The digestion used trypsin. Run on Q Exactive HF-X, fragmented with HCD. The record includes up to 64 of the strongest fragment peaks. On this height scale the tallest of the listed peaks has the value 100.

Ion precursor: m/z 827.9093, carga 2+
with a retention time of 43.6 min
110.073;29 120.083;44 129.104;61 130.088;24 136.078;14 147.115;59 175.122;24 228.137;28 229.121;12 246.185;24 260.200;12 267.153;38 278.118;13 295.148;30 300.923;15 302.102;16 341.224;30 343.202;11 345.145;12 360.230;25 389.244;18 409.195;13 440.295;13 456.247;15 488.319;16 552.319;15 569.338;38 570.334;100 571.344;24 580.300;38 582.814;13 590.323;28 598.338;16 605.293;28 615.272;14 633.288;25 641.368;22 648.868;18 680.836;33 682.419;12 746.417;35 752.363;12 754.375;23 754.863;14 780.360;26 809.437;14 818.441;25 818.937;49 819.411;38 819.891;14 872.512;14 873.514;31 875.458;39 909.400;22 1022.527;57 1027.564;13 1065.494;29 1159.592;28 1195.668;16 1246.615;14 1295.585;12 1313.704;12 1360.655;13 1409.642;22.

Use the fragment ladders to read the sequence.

The precursor ion at m/z 827.9093 carries charge 2+, so its neutral mass is 1653.804 Da.

Reading the y ions from the C-terminus, with water plus a proton (19.018) as the start:
y1 147.115: +128.097 = K
y2 246.185: +99.070 = V
y3 360.230: +114.045 = N
y5 590.323: +230.093 = a gap that fits E + T, or M + V (order open)
y(n) 746.417: +156.094 = a gap that fits R, or G + V (order open)
y(n) 875.458: +129.041 = E
y(n) 1022.527: +147.069 = F
y(n) 1159.592: +137.065 = H
y(n) 1246.615: +87.023 = S
y(n) 1360.655: +114.040 = N
Final y -> MH+: 294.16 = perhaps F + F

b ions, from the N-terminus, starting at a proton (1.007):
b2 295.148: +294.141 = perhaps F + F
b3 409.195: +114.047 = N
b5 633.288: +224.093 = a gap that fits H + S (order open)
b6 780.360: +147.072 = F
b7 909.400: +129.040 = E
b(n) 1065.494: +156.094 = a gap that fits R, or G + V (order open)
b(n) 1295.585: +230.091 = a gap that fits E + T, or M + V (order open)
b(n) 1409.642: +114.057 = N
Difference between MH+ less water and the last b ion: 227.16 = a gap that fits K + V (order open)

So far the sequence reads <gap 294.141>NSHFE<gap 156.094><gap 230.091>NVK, with masses in place of the unread parts.

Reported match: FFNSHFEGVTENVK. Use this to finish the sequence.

Gap 294.141 -> FF (294.137)
Gap 156.094 -> GV (156.090)
Gap 230.091 -> TE (230.090)
Total: 1653.779 Da calculated, 1653.804 Da from the precursor.

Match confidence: very high, 99%
Peak identities:
* 110.073 = imm. H
* 120.083 = imm. F
* 129.104 = y(1)-18
* 130.088 = y(1)-17
* 147.115 = y(1)
* 246.185 = y(2)
* 267.153 = a(2)
* 295.148 = b(2)
* 343.202 = y(3)-17
* 345.145 = internal TEN
* 360.230 = y(3)
* 409.195 = b(3)
* 580.300 = y(10)(2+)
* 590.323 = y(5)
* 605.293 = a(5)
* 615.272 = b(5)-18
* 633.288 = b(5)
* 680.836 = y(12)(2+)
* 746.417 = y(7)
* 752.363 = a(6)
* 754.375 = y(13)(2+)
* 754.863 = b(13)(2+)
* 780.360 = b(6)
* 875.458 = y(8)
* 909.400 = b(7)
* 1022.527 = y(9)
* 1065.494 = b(9)
* 1159.592 = y(10)
* 1246.615 = y(11)
* 1295.585 = b(11)
* 1360.655 = y(12)
* 1409.642 = b(12)